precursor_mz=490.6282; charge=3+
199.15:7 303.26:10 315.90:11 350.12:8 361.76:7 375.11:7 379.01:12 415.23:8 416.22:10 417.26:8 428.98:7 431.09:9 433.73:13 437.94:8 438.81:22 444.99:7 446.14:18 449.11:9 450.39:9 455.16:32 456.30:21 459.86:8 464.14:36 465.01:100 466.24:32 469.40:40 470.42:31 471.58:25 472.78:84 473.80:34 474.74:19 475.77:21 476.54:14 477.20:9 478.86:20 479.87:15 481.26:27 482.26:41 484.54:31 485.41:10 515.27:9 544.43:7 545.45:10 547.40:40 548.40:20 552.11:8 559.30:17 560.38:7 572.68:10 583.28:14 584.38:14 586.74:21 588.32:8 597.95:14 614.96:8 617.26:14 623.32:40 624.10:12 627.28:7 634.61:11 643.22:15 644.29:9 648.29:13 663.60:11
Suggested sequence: [Carbamidomethyl]-YRPRAPIIAVTR
How sure: low
Alternative assignments: n/a
Observed mass: 1468.863 Da
Peak identities:
375.11	y3 +VTR
559.30	y5 +IA
547.40	y10++
597.95	b10++
648.29	b11++ +T
446.14	y4 or a3
484.54	parent-H2O+++
560.38	y5 M+1

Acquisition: The enzyme used for digestion was trypsin. For these spectra the fragmentation method was CID. Low-resolution MS/MS; allow 0.5 m/z on fragment masses.